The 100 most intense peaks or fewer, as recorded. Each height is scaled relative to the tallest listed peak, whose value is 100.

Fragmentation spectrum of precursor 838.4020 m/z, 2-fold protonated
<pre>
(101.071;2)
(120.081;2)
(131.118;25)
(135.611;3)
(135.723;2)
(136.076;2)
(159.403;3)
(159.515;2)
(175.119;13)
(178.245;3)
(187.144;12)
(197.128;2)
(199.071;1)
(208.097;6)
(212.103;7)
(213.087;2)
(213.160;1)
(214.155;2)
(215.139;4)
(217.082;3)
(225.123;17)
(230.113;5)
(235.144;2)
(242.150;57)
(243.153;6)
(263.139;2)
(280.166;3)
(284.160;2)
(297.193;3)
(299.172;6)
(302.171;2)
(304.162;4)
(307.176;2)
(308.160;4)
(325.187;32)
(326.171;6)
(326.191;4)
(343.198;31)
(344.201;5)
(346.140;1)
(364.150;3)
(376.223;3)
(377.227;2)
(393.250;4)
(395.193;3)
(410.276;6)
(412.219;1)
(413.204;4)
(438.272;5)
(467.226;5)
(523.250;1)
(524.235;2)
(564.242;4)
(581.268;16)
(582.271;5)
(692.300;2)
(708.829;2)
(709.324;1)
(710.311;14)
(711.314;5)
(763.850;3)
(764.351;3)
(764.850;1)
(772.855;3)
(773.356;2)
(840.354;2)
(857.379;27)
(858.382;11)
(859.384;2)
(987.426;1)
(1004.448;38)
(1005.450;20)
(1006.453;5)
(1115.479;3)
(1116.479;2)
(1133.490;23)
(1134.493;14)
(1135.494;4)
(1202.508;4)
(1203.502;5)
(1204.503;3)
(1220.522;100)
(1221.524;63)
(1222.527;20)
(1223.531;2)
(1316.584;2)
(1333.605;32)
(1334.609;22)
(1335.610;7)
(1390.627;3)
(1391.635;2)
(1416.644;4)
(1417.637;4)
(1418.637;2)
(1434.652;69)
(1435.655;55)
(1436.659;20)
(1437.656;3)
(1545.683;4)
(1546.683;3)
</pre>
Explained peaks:
175.12  y1
304.16  y2
467.23  y3
581.27  y4
710.31  y5
857.38  y6
1004.45  y7
1133.49  y8
1220.52  y9
1333.61  y10
1434.65  y11
242.15  b2
343.20  b3
564.24  y4-NH3
692.30  y5-H2O
840.35  y6-NH3
987.43  y7-NH3
1115.48  y8-H2O
1202.51  y9-H2O
1203.50  y9-NH3
1316.58  y10-NH3
1416.64  y11-H2O
708.83  y11-H2O++
1545.68  y12-NH3
772.86  y12-H2O++
225.12  b2-NH3
325.19  b3-H2O
326.17  b3-NH3
438.27  b4-H2O
214.16  a2
187.14  internal TI-CO
197.13  internal TI-H2O
199.07  internal SE-H2O
212.10  internal QT-H2O
215.14  internal TI
217.08  internal SE
230.11  internal QT
284.16  internal TIS-H2O
302.17  internal TIS
346.14  internal SEF-H2O
364.15  internal SEF
101.07  imm. Q
120.08  imm. F
136.08  imm. Y
243.15  b2 M+1
326.19  b3-H2O M+1
344.20  b3 M+1
582.27  y4 M+1
709.32  y11-H2O++ M+1
711.31  y5 M+1
773.36  y12-H2O++ M+1
858.38  y6 M+1
859.38  y6 M+2
1005.45  y7 M+1
1006.45  y7 M+2
1116.48  y8-H2O M+1
1134.49  y8 M+1
1135.49  y8 M+2
1204.50  y9-NH3 M+1
1221.52  y9 M+1
1222.53  y9 M+2
1223.53  y9 M+3
1334.61  y10 M+1
1335.61  y10 M+2
1417.64  y11-H2O M+1
1418.64  y11-H2O M+2
1435.66  y11 M+1
1436.66  y11 M+2
1437.66  y11 M+3
1546.68  y12-NH3 M+1
Plausible peptides:
- LQTISEFFENYER [near certain, 99%]
Chemical formula: C76H110N18O25
Precursor error: +0.3 ppm
Bond coverage: 11 of 12

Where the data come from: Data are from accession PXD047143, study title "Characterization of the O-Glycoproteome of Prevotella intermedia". The biological material was derived from Prevotella intermedia ATCC 25611 = DSM 20706. Sample details: strain: ATCC 25611. The digest was prepared with trypsin. MS/MS on Orbitrap Fusion Lumos, fragmentation by HCD.